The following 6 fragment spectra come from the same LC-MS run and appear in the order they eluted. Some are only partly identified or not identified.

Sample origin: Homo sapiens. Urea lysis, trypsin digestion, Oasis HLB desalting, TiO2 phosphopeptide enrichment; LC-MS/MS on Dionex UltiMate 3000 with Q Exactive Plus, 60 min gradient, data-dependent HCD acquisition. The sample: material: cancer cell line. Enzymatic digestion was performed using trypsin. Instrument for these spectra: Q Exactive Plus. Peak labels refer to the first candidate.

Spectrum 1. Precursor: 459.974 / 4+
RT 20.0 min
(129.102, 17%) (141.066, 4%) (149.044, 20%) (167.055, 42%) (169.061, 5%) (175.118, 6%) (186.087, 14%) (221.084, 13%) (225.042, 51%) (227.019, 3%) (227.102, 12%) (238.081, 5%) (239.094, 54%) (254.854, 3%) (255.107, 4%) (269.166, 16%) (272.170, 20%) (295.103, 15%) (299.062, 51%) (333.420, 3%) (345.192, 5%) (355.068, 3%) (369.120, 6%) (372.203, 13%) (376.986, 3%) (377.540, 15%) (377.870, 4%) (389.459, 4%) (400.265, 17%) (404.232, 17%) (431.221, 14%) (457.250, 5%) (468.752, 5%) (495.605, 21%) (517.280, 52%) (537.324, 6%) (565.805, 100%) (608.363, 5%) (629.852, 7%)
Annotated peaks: y1 (175.118) | y2 (272.170) | y3 (400.265) | y4 (537.324) | y4++ (269.166) | y5 (608.363) | y8++ (404.232) | y9++ (468.752) | y10++ (517.280) | y10+++ (345.192) | y11++ (565.805) | y11+++ (377.540) | y12++ (629.852) | y14+++ (495.605) | b2 (186.087) | b2-NH3 (169.061) | b3-H3PO4 (255.107) | internal-PE (227.102)
Candidate: ANS(+79.97)PEKPPEAGAAHKPR (confidence 99%)
Bonds covered: 12 of 16 | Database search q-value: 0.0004 | Protein's organism: Homo sapiens | Stretches of unproven order: A1-N2, P4-E5, A10-A12

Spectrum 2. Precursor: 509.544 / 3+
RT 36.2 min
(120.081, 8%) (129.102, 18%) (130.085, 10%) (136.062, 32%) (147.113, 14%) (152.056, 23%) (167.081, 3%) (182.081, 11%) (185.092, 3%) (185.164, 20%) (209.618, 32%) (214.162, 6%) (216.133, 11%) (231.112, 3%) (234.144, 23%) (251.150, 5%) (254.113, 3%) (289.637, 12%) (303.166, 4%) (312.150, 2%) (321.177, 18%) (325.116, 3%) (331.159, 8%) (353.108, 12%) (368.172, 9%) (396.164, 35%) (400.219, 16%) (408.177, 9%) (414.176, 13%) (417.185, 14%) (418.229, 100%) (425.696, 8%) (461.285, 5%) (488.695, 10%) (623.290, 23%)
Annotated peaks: y1 (147.113) | y2 (234.144) | y3 (321.177) | y4 (418.229) | y4++ (209.618) | b3 (414.176) | y1-H2O (129.102) | y1-NH3 (130.085) | y2-H2O (216.133) | y3-H2O (303.166) | y4-H2O (400.219) | b3-H2O (396.164) | b5-H2O (623.290) | b5-H2O++ (312.150) | internal-PS-H2O (167.081) | internal-PS (185.092) | internal-HL (251.150) | imm. F (120.081)
Candidate: EFHLNES(+79.97)GDPSSK (confidence 90%)
Bonds covered: 5 of 12 | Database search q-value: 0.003 | Stretches of unproven order: E1-H3, L4-D9

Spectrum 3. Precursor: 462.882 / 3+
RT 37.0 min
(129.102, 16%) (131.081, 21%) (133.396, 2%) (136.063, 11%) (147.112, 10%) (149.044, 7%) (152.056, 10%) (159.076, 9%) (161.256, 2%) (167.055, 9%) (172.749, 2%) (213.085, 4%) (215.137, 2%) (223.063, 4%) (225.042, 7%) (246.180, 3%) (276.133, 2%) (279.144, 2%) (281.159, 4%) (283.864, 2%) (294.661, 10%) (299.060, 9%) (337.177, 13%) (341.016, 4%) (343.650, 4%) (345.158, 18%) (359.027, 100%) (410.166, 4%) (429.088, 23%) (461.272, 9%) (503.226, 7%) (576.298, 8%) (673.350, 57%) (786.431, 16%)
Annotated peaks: y1 (147.112) | y2 (246.180) | y4 (461.272) | y5 (576.298) | y6 (673.350) | y6++ (337.177) | y7 (786.431) | b2 (159.076) | y1-H2O (129.102) | b5-H3PO4 (503.226) | a2 (131.081)
Candidate: SAS(+79.97)M(+15.99)KLPDNTVK (confidence 85%); alternatively S(+79.97)ASM(+15.99)KLPDNTVK (confidence 15%)
The fragments leave the site open.
Bonds covered: 7 of 11 | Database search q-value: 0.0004 | Protein's organism: Homo sapiens | Stretches of unproven order: S1-A2, S3-K5, N9-T10

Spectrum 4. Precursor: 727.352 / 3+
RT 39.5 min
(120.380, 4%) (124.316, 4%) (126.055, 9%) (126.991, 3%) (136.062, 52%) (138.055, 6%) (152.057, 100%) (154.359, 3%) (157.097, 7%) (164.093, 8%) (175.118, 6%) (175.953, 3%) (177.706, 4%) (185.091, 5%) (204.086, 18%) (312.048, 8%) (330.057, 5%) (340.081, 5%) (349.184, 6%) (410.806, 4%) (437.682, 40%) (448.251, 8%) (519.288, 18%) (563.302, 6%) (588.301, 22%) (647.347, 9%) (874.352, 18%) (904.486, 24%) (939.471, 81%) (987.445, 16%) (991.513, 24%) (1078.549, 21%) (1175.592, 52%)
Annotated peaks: y1 (175.118) | y3 (349.184) | y4 (448.251) | y5 (519.288) | y6 (647.347) | y9 (904.486) | y10 (991.513) | y11 (1078.549) | y12 (1175.592) | y12++ (588.301) | b5-H3PO4 (563.302) | b8-H2O (874.352) | b8-H2O++ (437.682) | b9-H2O (987.445) | internal-PS-CO (157.097) | internal-PS (185.091)
Candidate: HRSS(+79.97)ISGSLPSSGSLQAVSSR (confidence 35%); alternatively HRS(+79.97)SISGSLPSSGSLQAVSSR (confidence 35%); alternatively HRSSIS(+79.97)GSLPSSGSLQAVSSR (confidence 25%)
The fragments leave the site open.
Protein's organism: Homo sapiens

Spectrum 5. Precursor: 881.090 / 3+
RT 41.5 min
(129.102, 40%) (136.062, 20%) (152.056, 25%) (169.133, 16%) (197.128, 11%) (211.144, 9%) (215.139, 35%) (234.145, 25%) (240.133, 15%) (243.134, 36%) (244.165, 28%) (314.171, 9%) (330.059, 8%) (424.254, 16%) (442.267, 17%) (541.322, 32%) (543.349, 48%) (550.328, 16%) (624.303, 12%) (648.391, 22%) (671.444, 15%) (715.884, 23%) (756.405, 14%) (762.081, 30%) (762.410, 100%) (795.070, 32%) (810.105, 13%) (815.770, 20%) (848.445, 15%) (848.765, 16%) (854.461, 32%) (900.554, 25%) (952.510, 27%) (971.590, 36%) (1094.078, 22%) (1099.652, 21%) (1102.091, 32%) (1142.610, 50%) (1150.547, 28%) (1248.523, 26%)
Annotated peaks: y2 (234.145) | y5 (543.349) | y6 (671.444) | y8 (900.554) | y9 (971.590) | y10 (1099.652) | y10++ (550.328) | y12++ (648.391) | b2 (243.134) | b3 (314.171) | y1-H2O (129.102) | y8-NH3++ (442.267) | y10-H2O++ (541.322) | b11-H3PO4 (1248.523) | a2 (215.139)
Candidate: LEAEEGRNS(+79.97)LS(+79.97)PVQATQKPLVSK (confidence 90%)
Bonds covered: 9 of 22 | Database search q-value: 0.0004 | Protein's organism: Homo sapiens | Stretches of unproven order: L1-E2, E4-S11, P12-V13, T16-Q17, P19-V21, S22-K23

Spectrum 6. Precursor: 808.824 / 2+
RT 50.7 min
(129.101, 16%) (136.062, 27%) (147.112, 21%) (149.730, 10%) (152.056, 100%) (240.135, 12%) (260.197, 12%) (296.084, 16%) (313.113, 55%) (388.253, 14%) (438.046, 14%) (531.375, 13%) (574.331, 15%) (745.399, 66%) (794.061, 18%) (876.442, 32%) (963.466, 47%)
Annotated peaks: y1 (147.112) | y2 (260.197) | y3 (388.253) | y4 (574.331) | y6 (745.399) | y7 (876.442) | y8 (963.466) | y1-H2O (129.101) | b3-H3PO4 (313.113)
Candidate: S(+79.97)NEDQSMGNWQIK (confidence 99%)
Bonds covered: 7 of 12 | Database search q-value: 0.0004 | Protein's organism: Homo sapiens | Stretches of unproven order: S1-Q5, G8-N9